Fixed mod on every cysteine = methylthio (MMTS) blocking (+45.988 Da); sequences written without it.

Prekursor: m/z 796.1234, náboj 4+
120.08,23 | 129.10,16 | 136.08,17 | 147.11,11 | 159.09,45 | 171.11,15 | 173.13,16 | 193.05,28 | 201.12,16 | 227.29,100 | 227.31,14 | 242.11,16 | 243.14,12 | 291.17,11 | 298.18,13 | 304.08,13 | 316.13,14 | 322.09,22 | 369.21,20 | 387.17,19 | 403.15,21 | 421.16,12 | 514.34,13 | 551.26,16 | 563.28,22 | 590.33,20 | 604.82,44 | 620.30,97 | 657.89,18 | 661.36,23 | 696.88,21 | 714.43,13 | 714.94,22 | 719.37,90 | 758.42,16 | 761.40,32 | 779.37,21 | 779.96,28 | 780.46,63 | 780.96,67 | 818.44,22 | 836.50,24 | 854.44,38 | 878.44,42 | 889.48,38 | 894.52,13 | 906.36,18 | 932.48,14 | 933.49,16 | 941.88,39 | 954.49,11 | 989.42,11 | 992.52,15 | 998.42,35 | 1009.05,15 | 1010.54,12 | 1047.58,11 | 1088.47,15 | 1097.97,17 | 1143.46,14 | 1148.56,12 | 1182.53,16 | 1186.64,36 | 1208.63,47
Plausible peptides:
#1 ACTVLGDHGGEGMSLWEALPTVAVVGGQSSGK plus a sodium ion in place of a proton (+21.982 Da), site not determined (confidence 90%)
Protein match: Phragmoplastin DRP1C (DRP1C, Q8LF21); Species: Arabidopsis thaliana
Fragment assignments: {"y(1)": 147.11, "y(3)": 291.17, "y(6)": 563.28, "y(7)": 620.30, "y(8)": 719.37, "y(9)": 818.44, "y(10)": 889.48, "y(13)": 1186.64, "y(16)^2+": 761.40, "y(17)^2+": 854.44, "y(19)^2+": 954.49, "b(3)": 322.09, "b(4)": 421.16, "b(12)": 1143.46, "b(17)^2+": 906.36, "b(18)^2+": 941.88, "b(19)^2+": 998.42, "b(23)^2+": 1182.53, "y(1)-H2O": 129.10, "b(3)-H2O": 304.08, "b(4)-H2O": 403.15, "b(19)-H2O^2+": 989.42, "b(21)-H2O^2+": 1088.47, "a(2)": 193.05, "internal LG": 171.11, "internal TV-CO": 173.13, "internal TV": 201.12, "internal PTV": 298.18, "internal PTVA": 369.21, "W immonium": 159.09}

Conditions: The sample derives from Arabidopsis thaliana. Conditions of this sample: strain: Col-0; material: seedlings, 7-day-old; extract: streptavidin pull-down of biotinylated proteins, on-bead trypsin digest. Enzyme used for proteolysis: trypsin. Instrument and fragmentation method: Orbitrap Exploris 480, HCD.